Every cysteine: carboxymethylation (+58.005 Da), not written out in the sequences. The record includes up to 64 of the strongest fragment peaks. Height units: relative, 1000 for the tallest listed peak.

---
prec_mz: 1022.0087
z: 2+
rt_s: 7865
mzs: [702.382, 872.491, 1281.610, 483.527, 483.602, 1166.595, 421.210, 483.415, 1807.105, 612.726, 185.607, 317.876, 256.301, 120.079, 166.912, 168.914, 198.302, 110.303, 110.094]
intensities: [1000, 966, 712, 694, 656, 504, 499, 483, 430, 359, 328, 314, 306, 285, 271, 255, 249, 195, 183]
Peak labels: 421.210 is int. GTYV; 702.382 is y_6+; 872.491 is y_8+; 1166.595 is y_10+; 1281.610 is y_11+
Ranked matches:
- IGTYVEVDMYGLPTDTIR - low
Precursor neutral mass: 2042.003 Da

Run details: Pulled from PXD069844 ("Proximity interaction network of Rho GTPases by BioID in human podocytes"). The sample originates from Homo sapiens. Recorded for this sample: material: immortalized podocytes, streptavidin pulldown; treatment: BioID bait Rac1; genotype: wild type. Proteins were proteolysed with trypsin. Spectra were acquired on Orbitrap Fusion.